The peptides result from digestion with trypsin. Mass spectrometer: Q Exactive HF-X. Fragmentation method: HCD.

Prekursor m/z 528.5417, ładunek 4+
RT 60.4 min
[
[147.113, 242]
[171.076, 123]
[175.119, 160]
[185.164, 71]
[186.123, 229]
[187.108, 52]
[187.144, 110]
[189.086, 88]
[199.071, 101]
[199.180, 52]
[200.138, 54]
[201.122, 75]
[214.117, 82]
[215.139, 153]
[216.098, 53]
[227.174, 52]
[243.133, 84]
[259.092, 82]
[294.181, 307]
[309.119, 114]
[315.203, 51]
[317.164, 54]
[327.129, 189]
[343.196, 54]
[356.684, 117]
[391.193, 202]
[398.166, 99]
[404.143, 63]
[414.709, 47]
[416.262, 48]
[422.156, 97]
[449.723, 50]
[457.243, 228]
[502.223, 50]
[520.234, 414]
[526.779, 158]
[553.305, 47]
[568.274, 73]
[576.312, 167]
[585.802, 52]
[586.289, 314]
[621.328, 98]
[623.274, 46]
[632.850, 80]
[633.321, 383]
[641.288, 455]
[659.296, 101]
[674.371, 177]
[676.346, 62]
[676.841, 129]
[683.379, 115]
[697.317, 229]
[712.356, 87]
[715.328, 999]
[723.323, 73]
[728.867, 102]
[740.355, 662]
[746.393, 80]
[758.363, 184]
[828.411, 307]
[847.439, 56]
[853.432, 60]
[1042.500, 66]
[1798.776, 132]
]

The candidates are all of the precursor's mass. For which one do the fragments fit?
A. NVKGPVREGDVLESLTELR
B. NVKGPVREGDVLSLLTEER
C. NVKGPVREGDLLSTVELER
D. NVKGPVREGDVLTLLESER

Option D, NVKGPVREGDVLTLLESER. A count of matched b and y ions gives 6 for A, 6 for B, 5 for C and 12 for D.

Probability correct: 0.99
Ions assigned:
y1+: 175.119
y3+: 391.193
y4+: 520.234
y5+: 633.321
y5++: 317.164
y6+: 746.393
y7+: 847.439
b2+: 214.117
b10++: 526.779
b11++: 576.312
b12++: 632.850
b13++: 683.379
y4-H2O+: 502.223
b13-H2O++: 674.371
a2+: 186.123
Probably co-isolated: ESQAKDVIEEYFK/3 at m/z 529.26, with y1+ 147.113, y2+ 294.181, y3+ 457.243, y4+ 586.289, b6+ 659.296, y5+ 715.328, b7+ 758.363, y6+ 828.411